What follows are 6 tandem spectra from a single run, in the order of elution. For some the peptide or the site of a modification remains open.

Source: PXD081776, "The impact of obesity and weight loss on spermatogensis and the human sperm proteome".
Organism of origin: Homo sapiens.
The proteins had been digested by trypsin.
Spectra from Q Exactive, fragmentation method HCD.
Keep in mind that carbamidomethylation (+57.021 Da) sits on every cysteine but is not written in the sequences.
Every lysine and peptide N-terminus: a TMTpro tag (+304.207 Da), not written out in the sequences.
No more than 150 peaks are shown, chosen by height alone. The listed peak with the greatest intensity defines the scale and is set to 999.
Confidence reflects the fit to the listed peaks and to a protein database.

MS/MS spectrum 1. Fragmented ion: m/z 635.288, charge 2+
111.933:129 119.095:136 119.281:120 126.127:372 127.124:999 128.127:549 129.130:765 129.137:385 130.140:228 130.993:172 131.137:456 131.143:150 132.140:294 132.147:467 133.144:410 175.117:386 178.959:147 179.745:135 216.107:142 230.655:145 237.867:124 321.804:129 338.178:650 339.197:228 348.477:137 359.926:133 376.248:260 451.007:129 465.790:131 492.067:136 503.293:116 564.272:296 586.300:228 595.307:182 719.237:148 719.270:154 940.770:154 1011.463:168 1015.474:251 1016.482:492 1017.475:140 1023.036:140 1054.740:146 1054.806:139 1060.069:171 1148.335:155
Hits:
* AYS(+79.97)PEYR [good, 90%]
* AY(+79.97)SPEYR [speculative, 10%]
The site of the modification is ambiguous.
Modified residues: phosphorylation on S3
Backbone bonds with an ion: 4 of 6
Order not fixed by the main ion series: Y2-S3, P4-E5
Interpreted peaks under the best match: reporter ion at 126.13 | reporter ion at 127.12 | reporter ion at 128.13 | reporter ion at 129.13 | reporter ion at 129.14 | reporter ion at 130.14 | reporter ion at 131.14 | reporter ion at 131.14 | reporter ion at 132.14 | reporter ion at 132.15 | reporter ion at 133.14 | y1 at 175.12 | y2 at 338.18 | b1 at 376.25 | y4 at 564.27 | p-H3PO4^2 at 586.30

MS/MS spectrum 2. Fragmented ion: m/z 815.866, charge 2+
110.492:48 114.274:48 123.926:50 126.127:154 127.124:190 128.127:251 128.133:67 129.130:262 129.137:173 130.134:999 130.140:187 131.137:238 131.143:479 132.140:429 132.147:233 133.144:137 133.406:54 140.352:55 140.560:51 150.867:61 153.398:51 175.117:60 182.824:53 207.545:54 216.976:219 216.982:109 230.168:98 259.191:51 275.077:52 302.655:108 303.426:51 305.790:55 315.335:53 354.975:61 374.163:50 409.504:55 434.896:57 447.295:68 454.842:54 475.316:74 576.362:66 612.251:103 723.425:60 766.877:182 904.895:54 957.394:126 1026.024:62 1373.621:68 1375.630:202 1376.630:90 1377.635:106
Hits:
* GLTPACPS(+79.97)CQR [good, 90%]
Modified residues: phosphorylation on S8
Backbone bonds with an ion: 3 of 10
Order not fixed by the main ion series: G1-L2, P4-Q10
Interpreted peaks: reporter ion at 126.13 | reporter ion at 127.12 | reporter ion at 128.13 | reporter ion at 128.13 | reporter ion at 129.13 | reporter ion at 129.14 | reporter ion at 130.13 | reporter ion at 130.14 | reporter ion at 131.14 | reporter ion at 131.14 | reporter ion at 132.14 | reporter ion at 132.15 | reporter ion at 133.14 | y1 at 175.12 | b2 at 475.32 | b3 at 576.36 | p-H3PO4^2 at 766.88 | y8-H3PO4 at 957.39

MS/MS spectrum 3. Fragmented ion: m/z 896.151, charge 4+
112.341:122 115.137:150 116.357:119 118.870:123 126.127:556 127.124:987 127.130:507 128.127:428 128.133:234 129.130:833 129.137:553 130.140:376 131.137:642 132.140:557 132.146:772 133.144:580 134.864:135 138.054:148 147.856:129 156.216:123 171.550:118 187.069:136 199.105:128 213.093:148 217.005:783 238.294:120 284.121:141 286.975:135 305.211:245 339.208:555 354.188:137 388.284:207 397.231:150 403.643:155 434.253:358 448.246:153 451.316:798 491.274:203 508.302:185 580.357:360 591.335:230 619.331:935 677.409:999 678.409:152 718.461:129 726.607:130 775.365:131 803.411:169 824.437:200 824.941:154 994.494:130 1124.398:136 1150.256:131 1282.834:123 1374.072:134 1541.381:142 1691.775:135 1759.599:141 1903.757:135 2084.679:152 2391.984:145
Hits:
* EGQPSPADEKGNDS(+79.97)DGEGESDDPEK [good, 85%]
Modified residues: phosphorylation on S14
Backbone bonds with an ion: 9 of 24
Order not fixed by the main ion series: P4-S5, P6-K10, G11-E19, S20-D22
Interpreted peaks: reporter ion at 126.13 | reporter ion at 127.12 | reporter ion at 127.13 | reporter ion at 128.13 | reporter ion at 128.13 | reporter ion at 129.13 | reporter ion at 129.14 | reporter ion at 130.14 | reporter ion at 131.14 | reporter ion at 132.14 | reporter ion at 132.15 | reporter ion at 133.14 | int AD at 187.07 | int PAD at 284.12 | whole tag at 305.21 | y3^2 at 339.21 | b1 at 434.25 | y1 at 451.32 | b2 at 491.27 | y2 at 580.36 | a3 at 591.34 | b3 at 619.33 | y3 at 677.41 | y3+i at 678.41 | b5 at 803.41 | b10^2 at 824.44 | b10^2+i at 824.94 | y6 at 994.49

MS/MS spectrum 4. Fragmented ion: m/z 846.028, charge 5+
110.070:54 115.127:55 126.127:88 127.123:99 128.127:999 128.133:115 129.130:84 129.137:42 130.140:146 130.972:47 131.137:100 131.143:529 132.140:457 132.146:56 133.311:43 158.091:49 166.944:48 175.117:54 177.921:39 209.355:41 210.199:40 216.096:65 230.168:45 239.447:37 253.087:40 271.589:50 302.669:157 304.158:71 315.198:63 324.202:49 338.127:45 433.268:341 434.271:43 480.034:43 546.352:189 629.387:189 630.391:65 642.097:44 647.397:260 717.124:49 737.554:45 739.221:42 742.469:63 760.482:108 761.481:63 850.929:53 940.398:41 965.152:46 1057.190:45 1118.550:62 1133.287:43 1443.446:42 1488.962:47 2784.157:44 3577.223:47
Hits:
* QITIPSQEQEHSQKANKISYQSS(+79.97)STEER [speculative, 20%]
* QITIPSQEQEHSQKANKISYQSSS(+79.97)TEER [speculative, 20%]
* QITIPSQEQEHSQKANKISYQS(+79.97)SSTEER [speculative, 15%]
* QITIPSQEQEHSQKANKISYQSSST(+79.97)EER [speculative, 10%]
The site of the modification is ambiguous.
Interpreted peaks under the best match: imm H at 110.07 | reporter ion at 126.13 | reporter ion at 127.12 | reporter ion at 128.13 | reporter ion at 128.13 | reporter ion at 129.13 | reporter ion at 129.14 | reporter ion at 130.14 | reporter ion at 131.14 | reporter ion at 131.14 | reporter ion at 132.14 | reporter ion at 132.15 | y1-NH3 at 158.09 | y1 at 175.12 | int SQ at 216.10 | y2 at 304.16 | b1 at 433.27 | b1+i at 434.27 | b2 at 546.35 | b3-H2O at 629.39 | b3-H2O+i at 630.39 | b3 at 647.40 | b4-H2O at 742.47 | b4 at 760.48 | b4+i at 761.48 | y12-H3PO4^2 at 850.93

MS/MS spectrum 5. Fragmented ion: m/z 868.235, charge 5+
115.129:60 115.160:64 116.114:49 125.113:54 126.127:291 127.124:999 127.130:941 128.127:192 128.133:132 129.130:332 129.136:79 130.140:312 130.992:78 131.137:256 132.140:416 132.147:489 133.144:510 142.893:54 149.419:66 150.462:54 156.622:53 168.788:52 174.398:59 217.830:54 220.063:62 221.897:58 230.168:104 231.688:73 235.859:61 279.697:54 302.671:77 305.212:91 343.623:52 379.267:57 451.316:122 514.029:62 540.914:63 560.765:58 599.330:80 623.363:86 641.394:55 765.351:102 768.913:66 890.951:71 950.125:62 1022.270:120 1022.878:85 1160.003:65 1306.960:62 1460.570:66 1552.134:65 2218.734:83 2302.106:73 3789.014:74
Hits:
* ESEDKPEIEDVGS(+79.97)DEEEEKKDGDK [good, 90%]
Modified residues: phosphorylation on S13
Backbone bonds with an ion: 6 of 23
Order not fixed by the main ion series: E1-D4, P6-I8, E9-D10, V11-D21, G22-D23
Interpreted peaks: reporter ion at 126.13 | reporter ion at 127.12 | reporter ion at 127.13 | reporter ion at 128.13 | reporter ion at 128.13 | reporter ion at 129.13 | reporter ion at 129.14 | reporter ion at 130.14 | reporter ion at 131.14 | reporter ion at 132.14 | reporter ion at 132.15 | reporter ion at 133.14 | whole tag at 305.21 | y1 at 451.32 | b5^2 at 599.33 | y3 at 623.36 | b4 at 765.35 | b8^2 at 768.91 | b10^2 at 890.95

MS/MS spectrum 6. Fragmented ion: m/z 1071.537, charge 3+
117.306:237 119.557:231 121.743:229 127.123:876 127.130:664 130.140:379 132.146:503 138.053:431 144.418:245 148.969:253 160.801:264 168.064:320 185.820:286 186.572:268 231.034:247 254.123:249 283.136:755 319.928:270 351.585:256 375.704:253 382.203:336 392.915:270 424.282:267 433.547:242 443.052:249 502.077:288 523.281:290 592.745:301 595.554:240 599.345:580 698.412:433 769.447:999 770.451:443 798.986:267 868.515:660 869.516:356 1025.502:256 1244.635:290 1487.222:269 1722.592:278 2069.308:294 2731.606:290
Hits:
* FFVAVPGQVIS(+79.97)PQSSSSGTDLTGDK [speculative, 20%]
* FFVAVPGQVISPQSSSSGTDLT(+79.97)GDK [speculative, 20%]
The site of the modification is ambiguous.
Interpreted peaks under the best match: reporter ion at 127.12 | reporter ion at 127.13 | reporter ion at 130.14 | reporter ion at 132.15 | a1 at 424.28 | b2 at 599.35 | b3 at 698.41 | b4 at 769.45 | b4+i at 770.45 | b5 at 868.52 | b5+i at 869.52